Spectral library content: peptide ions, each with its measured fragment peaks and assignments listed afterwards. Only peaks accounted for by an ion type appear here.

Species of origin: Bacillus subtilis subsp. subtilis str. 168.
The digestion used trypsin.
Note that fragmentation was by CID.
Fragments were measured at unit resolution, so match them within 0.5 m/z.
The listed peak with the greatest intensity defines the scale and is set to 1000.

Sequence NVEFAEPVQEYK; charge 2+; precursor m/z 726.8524
214.16 / 48 = b_2
310.24 / 64 = y_2
343.13 / 199 = b_3
439.27 / 64 = y_3
490.23 / 169 = b_4
543.29 / 59 = b_5-H2O
544.28 / 115 = b_5-NH3
561.31 / 199 = b_5
567.38 / 91 = y_4
620.44 / 219 = y_10^2
669.91 / 61 = y_11^2
672.40 / 47 = b_6-H2O
673.29 / 153 = b_6-NH3
690.34 / 442 = b_6
691.43 / 133 = b_6 13C
717.70 / 288 = precursor-H2O^2
763.42 / 1000 = y_6
764.44 / 268 = y_6 13C
868.58 / 49 = b_8-H2O
874.52 / 50 = y_7-H2O
886.39 / 49 = b_8
892.48 / 583 = y_7
893.47 / 166 = y_7 13C
963.47 / 577 = y_8
964.58 / 235 = y_8 13C
1014.45 / 91 = b_9
1015.50 / 45 = b_9 13C
1110.56 / 536 = y_9
1111.57 / 224 = y_9 13C
1143.48 / 75 = b_10
1144.62 / 49 = b_10 13C
1239.63 / 501 = y_10
1240.65 / 214 = y_10 13C
1306.75 / 187 = b_11
1307.78 / 80 = b_11 13C
Assignment confidence: 99%

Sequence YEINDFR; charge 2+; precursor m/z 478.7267
265.09 / 326 = a_2
293.07 / 461 = b_2
322.18 / 262 = y_2
406.28 / 65 = b_3
437.34 / 43 = y_3
469.51 / 149 = precursor-H2O^2
551.29 / 283 = y_4
552.29 / 27 = y_4 13C
635.28 / 205 = b_5
636.45 / 19 = b_5 13C
664.36 / 1000 = y_5
665.35 / 149 = y_5 13C
793.43 / 61 = y_6
Assignment confidence: 98%

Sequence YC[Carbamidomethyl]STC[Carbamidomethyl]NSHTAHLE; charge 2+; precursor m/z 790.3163
324.16 / 108 = b_2
398.20 / 109 = y_3
469.24 / 49 = y_4
494.31 / 51 = b_4-H2O
570.29 / 142 = y_5
571.21 / 42 = y_5 13C
629.05 / 324 = y_11^2
660.44 / 945 = b_11^2
717.01 / 1000 = b_12^2
769.27 / 53 = b_6-NH3
781.27 / 248 = precursor-H2O^2
908.37 / 126 = y_8
909.47 / 65 = y_8 13C
1010.43 / 137 = b_8
1011.40 / 47 = b_8 13C
1068.51 / 165 = y_9
1069.59 / 63 = y_9 13C
1111.51 / 71 = b_9
1169.54 / 148 = y_10
1170.63 / 108 = y_10 13C
1182.44 / 193 = b_10
1183.51 / 65 = b_10 13C
1238.60 / 65 = y_11-H2O
1256.54 / 356 = y_11
1257.68 / 184 = y_11 13C
Assignment confidence: 99%

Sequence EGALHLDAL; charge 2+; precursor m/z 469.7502
203.05 / 174 = y_2
353.18 / 27 = b_4-H2O
371.09 / 21 = b_4
413.24 / 87 = y_4-H2O
431.14 / 43 = y_4
460.70 / 159 = precursor-H2O^2
490.21 / 135 = b_5-H2O
508.28 / 25 = b_5
550.32 / 37 = y_5-H2O
568.36 / 27 = y_5
603.19 / 70 = b_6-H2O
621.29 / 34 = b_6
681.48 / 23 = y_6
708.37 / 268 = a_7
718.38 / 453 = b_7-H2O
719.38 / 54 = b_7-H2O 13C
736.32 / 78 = b_7
789.39 / 1000 = b_8-H2O
790.41 / 113 = b_8-H2O 13C
807.44 / 140 = b_8
Assignment confidence: 99%

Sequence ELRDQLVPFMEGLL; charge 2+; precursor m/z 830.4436
562.33 / 51 = y_5
708.58 / 91 = b_12^2
755.46 / 58 = b_6
765.20 / 281 = b_13^2
806.49 / 913 = y_7
807.54 / 376 = y_7 13C
854.57 / 1000 = b_7
855.59 / 349 = b_7 13C
905.48 / 44 = y_8
906.63 / 21 = y_8 13C
1098.76 / 35 = b_9
Assignment confidence: 99%